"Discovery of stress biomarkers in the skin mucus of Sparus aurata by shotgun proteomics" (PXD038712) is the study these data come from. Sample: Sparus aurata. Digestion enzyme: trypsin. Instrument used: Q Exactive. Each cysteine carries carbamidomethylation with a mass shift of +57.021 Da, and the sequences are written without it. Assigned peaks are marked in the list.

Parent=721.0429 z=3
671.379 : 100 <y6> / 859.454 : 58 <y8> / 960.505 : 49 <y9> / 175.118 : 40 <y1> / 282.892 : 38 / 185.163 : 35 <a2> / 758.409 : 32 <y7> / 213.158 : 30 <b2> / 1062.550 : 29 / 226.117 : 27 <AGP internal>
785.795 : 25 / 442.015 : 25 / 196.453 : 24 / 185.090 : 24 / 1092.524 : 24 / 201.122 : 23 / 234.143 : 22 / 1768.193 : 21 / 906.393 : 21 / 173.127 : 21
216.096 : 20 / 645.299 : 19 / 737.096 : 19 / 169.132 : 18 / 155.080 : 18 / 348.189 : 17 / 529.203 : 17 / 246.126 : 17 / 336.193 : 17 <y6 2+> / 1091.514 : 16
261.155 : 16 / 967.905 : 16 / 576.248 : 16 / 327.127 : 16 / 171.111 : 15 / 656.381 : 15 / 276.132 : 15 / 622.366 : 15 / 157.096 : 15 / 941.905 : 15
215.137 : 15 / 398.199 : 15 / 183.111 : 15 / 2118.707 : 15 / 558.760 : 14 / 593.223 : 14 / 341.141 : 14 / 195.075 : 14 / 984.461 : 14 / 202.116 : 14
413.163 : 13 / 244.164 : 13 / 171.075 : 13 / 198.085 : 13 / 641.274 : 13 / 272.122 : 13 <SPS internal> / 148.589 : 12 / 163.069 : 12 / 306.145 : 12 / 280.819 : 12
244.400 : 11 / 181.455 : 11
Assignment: VINTSAAGPSTTTTTSPSQAIR (confidence 0.90)
Molecular formula: C89H153N27O35 | Theoretical neutral mass: 2160.1022 Da | Intensity explained: 31% | Protein: Chromodomain-helicase-DNA-binding protein 8 (CHD8, A0A671XYC6) | Location: 460-481 | Observed mass: 2160.107 Da | Order not shown by the fragments: V1-I2, N3-T13, P17-I21